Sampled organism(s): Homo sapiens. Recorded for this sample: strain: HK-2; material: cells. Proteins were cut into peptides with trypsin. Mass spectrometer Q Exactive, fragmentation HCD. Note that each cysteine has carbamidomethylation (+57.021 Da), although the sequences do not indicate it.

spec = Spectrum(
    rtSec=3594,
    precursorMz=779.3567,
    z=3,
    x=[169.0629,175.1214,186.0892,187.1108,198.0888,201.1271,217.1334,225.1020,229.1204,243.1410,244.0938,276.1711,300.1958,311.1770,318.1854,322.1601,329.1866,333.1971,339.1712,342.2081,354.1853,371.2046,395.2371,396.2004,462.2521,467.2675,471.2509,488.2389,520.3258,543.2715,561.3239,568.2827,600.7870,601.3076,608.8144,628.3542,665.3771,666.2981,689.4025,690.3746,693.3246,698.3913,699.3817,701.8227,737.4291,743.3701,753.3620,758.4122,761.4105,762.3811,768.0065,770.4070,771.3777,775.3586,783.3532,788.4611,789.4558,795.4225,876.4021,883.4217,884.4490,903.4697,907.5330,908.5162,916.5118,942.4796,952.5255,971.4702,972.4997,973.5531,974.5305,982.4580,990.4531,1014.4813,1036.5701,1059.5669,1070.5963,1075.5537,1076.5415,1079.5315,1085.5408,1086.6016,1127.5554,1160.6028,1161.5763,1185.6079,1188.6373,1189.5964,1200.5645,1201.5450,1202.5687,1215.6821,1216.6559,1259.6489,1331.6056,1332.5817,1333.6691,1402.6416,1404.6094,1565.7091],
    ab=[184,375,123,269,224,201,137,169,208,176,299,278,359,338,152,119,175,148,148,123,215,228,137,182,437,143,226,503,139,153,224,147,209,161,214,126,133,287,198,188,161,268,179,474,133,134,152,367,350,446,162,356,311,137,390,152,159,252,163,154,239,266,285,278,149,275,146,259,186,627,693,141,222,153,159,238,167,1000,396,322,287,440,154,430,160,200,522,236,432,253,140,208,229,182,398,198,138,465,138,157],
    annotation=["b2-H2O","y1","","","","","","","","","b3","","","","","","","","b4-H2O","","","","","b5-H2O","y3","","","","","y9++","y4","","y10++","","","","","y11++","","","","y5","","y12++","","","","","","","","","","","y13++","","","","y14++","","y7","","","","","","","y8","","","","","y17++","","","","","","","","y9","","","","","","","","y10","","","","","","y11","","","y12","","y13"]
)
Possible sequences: {"EGGLGGNWYAMDNSGEHVTWR": "high, 90%"}
Precursor mass error: +17.4 ppm; Bonds covered: 14 of 20; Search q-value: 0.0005; Protein's organism: Homo sapiens